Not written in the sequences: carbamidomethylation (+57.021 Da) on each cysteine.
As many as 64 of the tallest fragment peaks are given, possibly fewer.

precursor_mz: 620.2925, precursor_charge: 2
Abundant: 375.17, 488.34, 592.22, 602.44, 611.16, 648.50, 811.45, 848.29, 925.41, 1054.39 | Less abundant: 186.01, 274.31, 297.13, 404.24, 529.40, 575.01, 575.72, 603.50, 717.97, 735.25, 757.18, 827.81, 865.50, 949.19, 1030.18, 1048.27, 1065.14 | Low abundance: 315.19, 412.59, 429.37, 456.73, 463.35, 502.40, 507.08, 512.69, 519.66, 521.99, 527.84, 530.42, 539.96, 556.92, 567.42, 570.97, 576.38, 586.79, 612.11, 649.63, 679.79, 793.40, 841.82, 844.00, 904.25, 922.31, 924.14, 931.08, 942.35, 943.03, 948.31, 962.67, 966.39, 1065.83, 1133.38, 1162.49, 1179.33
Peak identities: 186.01 -> b2+, 274.31 -> y2+, 297.13 -> b3-H2O+, 315.19 -> b3+, 375.17 -> y3+, 429.37 -> b4+, 463.35 -> y7++, 488.34 -> y4+, 527.84 -> y8++, 592.22 -> b5+, 611.16 -> prec-H2O++, 648.50 -> y5+, 649.63 -> y5+ isotope, 735.25 -> b6-NH3+, 793.40 -> y6-H2O+, 811.45 -> y6+, 848.29 -> b7-NH3+, 865.50 -> b7+, 925.41 -> y7+, 948.31 -> b8-H2O+, 966.39 -> b8+, 1054.39 -> y8+
Candidates:
#1 ANENYCLTVR, near certain
Modifications: only the fixed ones | Calculated mass: 1238.5714 Da | Mass error: -0.7 ppm | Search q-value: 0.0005

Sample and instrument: The material is from Oryza sativa. Sample details: material: undifferentiated cultured cells; extract: tryptic digest; fraction: SCX fraction 1. Proteins were subjected to digestion with trypsin. Acquisition was done on LTQ Orbitrap. Fragment m/z values are accurate only to about 0.5.